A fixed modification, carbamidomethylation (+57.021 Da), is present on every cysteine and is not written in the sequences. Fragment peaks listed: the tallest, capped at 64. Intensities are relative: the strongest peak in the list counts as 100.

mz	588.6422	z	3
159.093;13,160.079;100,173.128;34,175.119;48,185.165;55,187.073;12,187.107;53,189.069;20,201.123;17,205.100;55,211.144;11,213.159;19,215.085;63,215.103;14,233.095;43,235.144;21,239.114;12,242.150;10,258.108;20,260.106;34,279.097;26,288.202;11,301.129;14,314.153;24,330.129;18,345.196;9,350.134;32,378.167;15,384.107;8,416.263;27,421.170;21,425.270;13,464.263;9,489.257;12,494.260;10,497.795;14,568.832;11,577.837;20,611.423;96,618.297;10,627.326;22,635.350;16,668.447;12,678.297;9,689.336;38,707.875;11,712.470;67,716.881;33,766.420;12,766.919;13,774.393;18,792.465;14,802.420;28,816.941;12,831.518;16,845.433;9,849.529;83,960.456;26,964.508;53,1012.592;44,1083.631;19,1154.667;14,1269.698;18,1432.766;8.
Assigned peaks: internal-TV-CO = 173.128; y1 = 175.119; internal-DA = 187.073; internal-TV = 201.123; a2 = 205.100; internal-PL = 211.144; b2-H2O = 215.085; b2 = 233.095; internal-HT = 239.114; internal-DAA = 258.108; internal-YD = 279.097; y2 = 288.202; internal-YH = 301.129; b3-H2O = 314.153; internal-YDA = 350.134; internal-VYD = 378.167; y7-H2O++ = 416.263; internal-YDAA = 421.170; y7++ = 425.270; y8-H2O++ = 497.795; y10-H2O++ = 568.832; y10++ = 577.837; y5 = 611.423; y11++ = 635.350; y12-H2O++ = 707.875; y6 = 712.470; y12++ = 716.881; y13++ = 766.420; y13++ M+1 = 766.919; y14++ = 816.941; y7-H2O = 831.518; y7 = 849.529; y8 = 1012.592; y9 = 1083.631; y10 = 1154.667; y11 = 1269.698; y12 = 1432.766
Proposed peptide: MTVYDAAYHTPLIIR
Match confidence: confident
Close rivals: -
PTMs: none
Molecular formula: C81H126N20O22S
Mass error: -1.6 ppm
Intensity explained: 61%
Bonds covered: 12 of 14
From protein: Phosphonate monoester hydrolase, putative (SPOA0390, Q5LKJ1)
Stretches of unproven order: P11-I13
Probably co-isolated: MGALLAEAGWR/2 at m/z 587.80, with b2 = 189.069; b3 = 260.106; y4 = 489.257; y5 = 618.297; y6 = 689.336; y7 = 802.420

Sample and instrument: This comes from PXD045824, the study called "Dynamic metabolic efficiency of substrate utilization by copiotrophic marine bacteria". Species listed for the study: Alteromonas macleodii and Ruegeria pomeroyi DSS-3. Sample details: strain: DSS-3; material: cells; medium: acetate. The protease used was trypsin. The instrument in this experiment was Orbitrap Fusion.